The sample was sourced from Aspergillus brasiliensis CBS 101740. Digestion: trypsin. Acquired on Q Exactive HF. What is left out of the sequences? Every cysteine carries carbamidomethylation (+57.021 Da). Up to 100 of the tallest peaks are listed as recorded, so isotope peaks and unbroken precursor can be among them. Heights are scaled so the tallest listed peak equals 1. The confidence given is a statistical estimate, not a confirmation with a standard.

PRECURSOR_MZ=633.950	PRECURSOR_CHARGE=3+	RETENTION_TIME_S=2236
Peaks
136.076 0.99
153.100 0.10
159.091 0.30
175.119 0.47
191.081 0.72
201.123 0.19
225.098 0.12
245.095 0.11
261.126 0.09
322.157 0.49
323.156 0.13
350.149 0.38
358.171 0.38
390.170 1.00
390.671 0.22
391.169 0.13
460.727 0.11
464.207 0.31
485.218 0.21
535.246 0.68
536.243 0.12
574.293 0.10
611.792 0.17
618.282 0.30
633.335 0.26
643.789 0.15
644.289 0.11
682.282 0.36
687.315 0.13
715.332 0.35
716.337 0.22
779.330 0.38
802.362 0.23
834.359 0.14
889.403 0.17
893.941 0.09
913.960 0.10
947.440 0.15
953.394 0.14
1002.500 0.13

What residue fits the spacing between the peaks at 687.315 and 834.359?
A difference of 147.044 is observed; it matches methionine (M) with oxidation, residue mass 147.035.

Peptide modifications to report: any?
Yes. The peptide carries the following: oxidation on M6 and oxidation on M11.

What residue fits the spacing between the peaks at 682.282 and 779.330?
Taking the difference yields 97.048, in agreement with proline (P), residue mass 97.053.

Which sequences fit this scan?
YWLSHM[Oxidation]LSSPM[Oxidation]ASSDR [99%]

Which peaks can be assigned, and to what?
175.119 → y1
464.207 → y4
535.246 → y5
682.282 → y6
779.330 → y7
390.170 → y7(2+)
953.394 → y9
350.149 → b2
687.315 → b5
834.359 → b6
947.440 → b7
618.282 → y6-64
715.332 → y7-64
358.171 → y7-64(2+)
802.362 → y8-64
889.403 → y9-64
322.157 → a2
201.123 → int LS
225.098 → int SH
245.095 → int PM[Oxidation]
261.126 → int M[Oxidation]L
485.218 → int LSHM[Oxidation]
136.076 → imm. Y
159.091 → imm. W
390.671 → y7(2+) M+1
716.337 → y7-64 M+1

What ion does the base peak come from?
Peak m/z 390.170 -> y7(2+): the last 7 residues (PMASSDR), charge 2+.

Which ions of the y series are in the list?
y1, y4, y5, y6, y7 and y9.